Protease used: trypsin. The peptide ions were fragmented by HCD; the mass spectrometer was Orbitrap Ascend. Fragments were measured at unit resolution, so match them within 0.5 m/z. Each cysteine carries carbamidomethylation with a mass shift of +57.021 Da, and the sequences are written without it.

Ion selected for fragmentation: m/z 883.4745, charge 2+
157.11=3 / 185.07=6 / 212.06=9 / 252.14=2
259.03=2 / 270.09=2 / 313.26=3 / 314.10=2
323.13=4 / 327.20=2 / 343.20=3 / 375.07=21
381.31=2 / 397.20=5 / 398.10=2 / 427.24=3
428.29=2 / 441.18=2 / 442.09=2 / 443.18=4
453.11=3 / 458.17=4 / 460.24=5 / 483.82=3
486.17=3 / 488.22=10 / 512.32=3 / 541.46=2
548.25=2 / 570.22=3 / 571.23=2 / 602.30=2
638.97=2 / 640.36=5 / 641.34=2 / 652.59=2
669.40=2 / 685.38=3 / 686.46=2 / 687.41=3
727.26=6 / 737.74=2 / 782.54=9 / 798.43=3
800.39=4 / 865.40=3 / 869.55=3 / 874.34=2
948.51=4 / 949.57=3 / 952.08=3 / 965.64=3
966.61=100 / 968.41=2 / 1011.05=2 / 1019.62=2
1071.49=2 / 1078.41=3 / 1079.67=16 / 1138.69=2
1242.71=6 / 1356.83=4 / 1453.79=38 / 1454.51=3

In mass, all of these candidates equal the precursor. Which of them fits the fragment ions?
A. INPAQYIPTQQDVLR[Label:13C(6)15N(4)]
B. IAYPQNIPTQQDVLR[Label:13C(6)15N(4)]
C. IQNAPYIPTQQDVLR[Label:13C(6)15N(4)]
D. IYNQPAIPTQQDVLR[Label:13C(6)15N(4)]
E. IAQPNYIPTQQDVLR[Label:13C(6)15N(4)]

Answer: E
Matched fragment ions of the b and y series: 12 for A, 10 for B, 12 for C, 10 for D and 15 for E.

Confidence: secure
Assigned peaks: [(397.20, "y(3)"), (512.32, "y(4)"), (640.36, "y(5)"), (966.61, "y(8)"), (483.82, "y(8)²⁺"), (1079.67, "y(9)"), (1242.71, "y(10)"), (1356.83, "y(11)"), (1453.79, "y(12)"), (313.26, "b(3)"), (687.41, "b(6)"), (800.39, "b(7)"), (948.51, "y(8)-H2O"), (669.40, "b(6)-H2O"), (157.11, "a(2)"), (782.54, "b(7)-H2O or y(13)-H2O²⁺"), (641.34, "y(5)+i")]